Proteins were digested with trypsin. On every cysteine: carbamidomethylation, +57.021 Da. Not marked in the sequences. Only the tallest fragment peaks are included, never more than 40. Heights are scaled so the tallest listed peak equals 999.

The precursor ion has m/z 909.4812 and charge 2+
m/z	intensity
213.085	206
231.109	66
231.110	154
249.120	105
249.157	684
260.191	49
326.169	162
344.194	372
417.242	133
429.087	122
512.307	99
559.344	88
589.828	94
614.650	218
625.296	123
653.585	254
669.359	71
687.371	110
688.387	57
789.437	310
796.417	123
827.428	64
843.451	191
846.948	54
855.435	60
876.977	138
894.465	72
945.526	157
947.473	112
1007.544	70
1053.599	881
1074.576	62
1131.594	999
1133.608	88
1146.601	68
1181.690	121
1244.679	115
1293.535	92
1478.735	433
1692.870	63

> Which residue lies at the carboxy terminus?
Lysine, K.

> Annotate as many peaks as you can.
559.34 -> y5 | 688.39 -> y6 | 789.44 -> y7 | 945.53 -> y9 | 1074.58 -> y10 | 1131.59 -> y11 | 1244.68 -> y12 | 249.12 -> b2 | 687.37 -> b6 | 827.43 -> y16-NH3(2+) | 231.11 -> b2-H2O | 344.19 -> b3-H2O | 669.36 -> b6-H2O | 855.44 -> b8-H2O | 326.17 -> int LPD

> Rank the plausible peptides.
#1 FTLPDIGEGVTEGEIIK: 99%

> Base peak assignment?
The peak at m/z 1131.594 is y11: the last 11 residues (GEGVTEGEIIK), charge 1+.

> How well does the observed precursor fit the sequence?
Since the calculated m/z is 909.4802, the error works out to +1.1 ppm.